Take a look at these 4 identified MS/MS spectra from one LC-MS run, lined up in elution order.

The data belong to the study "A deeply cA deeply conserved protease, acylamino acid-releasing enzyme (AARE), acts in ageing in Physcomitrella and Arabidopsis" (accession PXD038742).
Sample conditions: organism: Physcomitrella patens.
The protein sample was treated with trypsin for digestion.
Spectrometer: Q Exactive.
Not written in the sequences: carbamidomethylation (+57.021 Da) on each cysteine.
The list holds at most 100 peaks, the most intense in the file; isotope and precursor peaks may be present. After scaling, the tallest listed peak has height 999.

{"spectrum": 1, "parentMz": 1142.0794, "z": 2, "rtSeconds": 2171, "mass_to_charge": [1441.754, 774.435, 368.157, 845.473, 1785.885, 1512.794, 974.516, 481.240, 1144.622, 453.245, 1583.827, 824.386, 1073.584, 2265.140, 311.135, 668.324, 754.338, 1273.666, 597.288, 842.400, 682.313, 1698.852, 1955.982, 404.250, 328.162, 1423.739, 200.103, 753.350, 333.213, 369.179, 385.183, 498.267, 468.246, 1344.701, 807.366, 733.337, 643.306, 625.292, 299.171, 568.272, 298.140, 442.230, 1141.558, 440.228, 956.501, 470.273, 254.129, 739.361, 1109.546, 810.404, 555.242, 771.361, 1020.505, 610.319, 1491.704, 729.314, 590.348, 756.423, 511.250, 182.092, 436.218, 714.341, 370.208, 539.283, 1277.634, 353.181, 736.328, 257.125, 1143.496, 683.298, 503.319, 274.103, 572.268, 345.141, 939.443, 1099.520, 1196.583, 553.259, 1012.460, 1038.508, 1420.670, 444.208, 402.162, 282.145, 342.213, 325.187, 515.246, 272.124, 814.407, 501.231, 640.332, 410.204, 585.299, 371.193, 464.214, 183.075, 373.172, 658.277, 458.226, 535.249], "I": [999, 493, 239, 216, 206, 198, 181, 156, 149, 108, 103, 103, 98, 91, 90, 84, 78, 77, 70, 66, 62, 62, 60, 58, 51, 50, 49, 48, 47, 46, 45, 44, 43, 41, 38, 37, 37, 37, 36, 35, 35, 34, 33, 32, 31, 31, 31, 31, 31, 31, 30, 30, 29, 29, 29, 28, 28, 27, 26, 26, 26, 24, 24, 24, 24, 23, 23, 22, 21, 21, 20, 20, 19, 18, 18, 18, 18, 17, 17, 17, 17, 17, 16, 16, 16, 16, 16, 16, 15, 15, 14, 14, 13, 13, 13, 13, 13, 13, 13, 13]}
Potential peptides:
* QAQGISDAAPAEAVEAPSSVASVK - 0.99
Ions assigned: 333.213 = y3, 404.250 = y4, 503.319 = y5, 590.348 = y6, 774.435 = y8, 845.473 = y9, 974.516 = y10, 1073.584 = y11, 1144.622 = y12, 1273.666 = y13, 1344.701 = y14, 1441.754 = y15, 1512.794 = y16, 1583.827 = y17, 1698.852 = y18, 1785.885 = y19, 1955.982 = y21, 200.103 = b2, 328.162 = b3, 385.183 = b4, 498.267 = b5, 585.299 = b6, 771.361 = b8, 842.400 = b9, 756.423 = y8-H2O, 956.501 = y10-H2O, 1423.739 = y15-H2O, 182.092 = b2-H2O, 183.075 = b2-NH3, 311.135 = b3-NH3, 368.157 = b4-NH3, 481.240 = b5-NH3, 568.272 = b6-NH3, 682.313 = b7-H2O, 683.298 = b7-NH3, 753.350 = b8-H2O, 754.338 = b8-NH3, 824.386 = b9-H2O, 1420.670 = b15-H2O, 1491.704 = b16-H2O, 470.273 = a5, 814.407 = a9, 257.125 = internal AQG, 272.124 = internal AEA, 274.103 = internal SDA, 298.140 = internal PAE, 299.171 = internal QGI, 345.141 = internal SDAA, 369.179 = internal APAE, 370.208 = internal AQGI, 371.193 = internal AEAV, 373.172 = internal GISD, 442.230 = internal PSSVA, 468.246 = internal PAEAV, 597.288 = internal PAEAVE

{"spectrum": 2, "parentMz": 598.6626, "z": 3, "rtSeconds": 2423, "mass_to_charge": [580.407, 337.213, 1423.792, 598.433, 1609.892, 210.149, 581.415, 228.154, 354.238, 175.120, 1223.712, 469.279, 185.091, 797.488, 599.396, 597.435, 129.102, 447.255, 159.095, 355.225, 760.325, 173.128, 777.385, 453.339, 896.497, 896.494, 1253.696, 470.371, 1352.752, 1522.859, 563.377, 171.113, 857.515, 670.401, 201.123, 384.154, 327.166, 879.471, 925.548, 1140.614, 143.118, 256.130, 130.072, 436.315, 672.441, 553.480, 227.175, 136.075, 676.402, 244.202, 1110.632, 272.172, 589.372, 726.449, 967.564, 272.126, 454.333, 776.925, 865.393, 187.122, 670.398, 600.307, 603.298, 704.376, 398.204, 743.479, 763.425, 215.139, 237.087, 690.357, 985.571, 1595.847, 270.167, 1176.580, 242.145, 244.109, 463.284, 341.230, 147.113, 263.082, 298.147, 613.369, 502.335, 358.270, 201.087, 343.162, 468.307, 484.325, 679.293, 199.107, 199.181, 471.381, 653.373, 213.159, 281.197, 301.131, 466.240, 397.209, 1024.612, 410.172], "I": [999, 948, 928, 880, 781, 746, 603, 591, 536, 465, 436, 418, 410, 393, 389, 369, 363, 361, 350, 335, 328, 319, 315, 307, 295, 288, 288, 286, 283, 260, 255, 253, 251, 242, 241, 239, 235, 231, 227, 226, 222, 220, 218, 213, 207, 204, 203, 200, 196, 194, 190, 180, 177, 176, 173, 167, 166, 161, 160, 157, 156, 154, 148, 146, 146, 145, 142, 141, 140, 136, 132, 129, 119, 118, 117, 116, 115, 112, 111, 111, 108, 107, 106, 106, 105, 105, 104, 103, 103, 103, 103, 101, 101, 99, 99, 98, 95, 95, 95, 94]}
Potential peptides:
* SPSVAELTLPEPELRR - 0.99
Ions assigned: 175.120 = y1, 670.401 = y5, 896.494 = y7, 1110.632 = y9, 1223.712 = y10, 1352.752 = y11, 1423.792 = y12, 1522.859 = y13, 1609.892 = y14, 185.091 = b2, 272.126 = b3, 653.373 = y5-NH3, 879.471 = y7-NH3

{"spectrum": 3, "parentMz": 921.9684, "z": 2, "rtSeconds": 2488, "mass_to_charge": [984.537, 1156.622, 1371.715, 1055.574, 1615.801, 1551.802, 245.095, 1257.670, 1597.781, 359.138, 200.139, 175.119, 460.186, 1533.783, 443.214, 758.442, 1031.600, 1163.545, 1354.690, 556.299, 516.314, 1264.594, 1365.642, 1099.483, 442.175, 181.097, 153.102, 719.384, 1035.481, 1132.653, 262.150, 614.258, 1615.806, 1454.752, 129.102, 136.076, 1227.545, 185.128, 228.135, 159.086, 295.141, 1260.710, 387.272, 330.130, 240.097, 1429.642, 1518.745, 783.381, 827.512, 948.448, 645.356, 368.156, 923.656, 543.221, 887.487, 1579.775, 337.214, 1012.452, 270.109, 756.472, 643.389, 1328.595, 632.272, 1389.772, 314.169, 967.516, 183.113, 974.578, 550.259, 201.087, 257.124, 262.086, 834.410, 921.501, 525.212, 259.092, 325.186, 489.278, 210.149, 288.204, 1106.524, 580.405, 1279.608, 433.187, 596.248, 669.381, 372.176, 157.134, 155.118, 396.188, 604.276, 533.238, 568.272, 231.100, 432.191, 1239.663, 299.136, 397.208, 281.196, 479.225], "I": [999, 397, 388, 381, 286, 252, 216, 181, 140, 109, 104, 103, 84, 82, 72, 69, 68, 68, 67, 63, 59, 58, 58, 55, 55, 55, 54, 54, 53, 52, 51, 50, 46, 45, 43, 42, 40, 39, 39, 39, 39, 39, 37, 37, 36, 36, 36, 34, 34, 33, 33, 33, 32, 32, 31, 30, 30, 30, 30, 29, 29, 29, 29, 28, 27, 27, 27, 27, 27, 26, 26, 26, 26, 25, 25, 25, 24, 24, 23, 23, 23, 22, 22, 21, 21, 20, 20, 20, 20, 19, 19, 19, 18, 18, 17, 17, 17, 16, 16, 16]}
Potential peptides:
* NLPM[+15.9949]NTTAPELEEVLR - 0.99
Ions assigned: 175.119 = y1, 288.204 = y2, 387.272 = y3, 516.314 = y4, 645.356 = y5, 758.442 = y6, 887.487 = y7, 984.537 = y8, 1055.574 = y9, 1156.622 = y10, 1257.670 = y11, 1371.715 = y12, 1518.745 = y13, 1615.801 = y14, 228.135 = b2, 325.186 = b3, 967.516 = y8-NH3, 1239.663 = y11-H2O, 1354.690 = y12-NH3, 1454.752 = y13-CH4SO, 1551.802 = y14-CH4SO, 1597.781 = y14-H2O, 200.139 = a2, 245.095 = internal PM[+15.9949], 259.092 = internal EE, 262.086 = internal M[+15.9949]N, 359.138 = internal PM[+15.9949]N, 372.176 = internal ELE, 460.186 = internal PM[+15.9949]NT, 632.272 = internal PM[+15.9949]NTTA

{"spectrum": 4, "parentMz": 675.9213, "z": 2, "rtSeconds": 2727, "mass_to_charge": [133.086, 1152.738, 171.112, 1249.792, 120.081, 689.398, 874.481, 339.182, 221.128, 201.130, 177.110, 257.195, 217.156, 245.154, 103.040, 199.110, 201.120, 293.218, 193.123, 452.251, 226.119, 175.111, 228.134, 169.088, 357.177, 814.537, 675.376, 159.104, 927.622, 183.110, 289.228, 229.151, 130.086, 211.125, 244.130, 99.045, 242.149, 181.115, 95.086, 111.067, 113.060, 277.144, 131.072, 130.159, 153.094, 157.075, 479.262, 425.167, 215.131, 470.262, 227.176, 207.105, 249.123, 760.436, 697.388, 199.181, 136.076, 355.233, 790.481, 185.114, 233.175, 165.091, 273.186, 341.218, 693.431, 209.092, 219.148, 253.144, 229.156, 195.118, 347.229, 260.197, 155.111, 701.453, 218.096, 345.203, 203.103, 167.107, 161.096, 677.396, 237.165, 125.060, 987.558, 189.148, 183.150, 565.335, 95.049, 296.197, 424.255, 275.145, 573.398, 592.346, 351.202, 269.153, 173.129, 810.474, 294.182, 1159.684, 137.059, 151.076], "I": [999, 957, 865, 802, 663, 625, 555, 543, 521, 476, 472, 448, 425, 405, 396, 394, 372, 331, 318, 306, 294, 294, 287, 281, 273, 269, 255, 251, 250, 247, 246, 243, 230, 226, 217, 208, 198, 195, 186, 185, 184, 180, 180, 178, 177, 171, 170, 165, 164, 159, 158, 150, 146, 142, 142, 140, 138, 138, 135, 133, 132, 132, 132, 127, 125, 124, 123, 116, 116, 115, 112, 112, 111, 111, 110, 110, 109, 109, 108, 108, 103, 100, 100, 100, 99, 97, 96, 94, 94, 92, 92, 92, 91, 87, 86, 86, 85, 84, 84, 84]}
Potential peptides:
* TPPQLLQLLSLK - 0.99
Ions assigned: 260.197 = y2, 347.229 = y3, 573.398 = y5, 701.453 = y6, 814.537 = y7, 927.622 = y8, 1152.738 = y10, 1249.792 = y11, 199.110 = b2, 130.086 = y1-NH3, 760.436 = b7-H2O, 171.112 = a2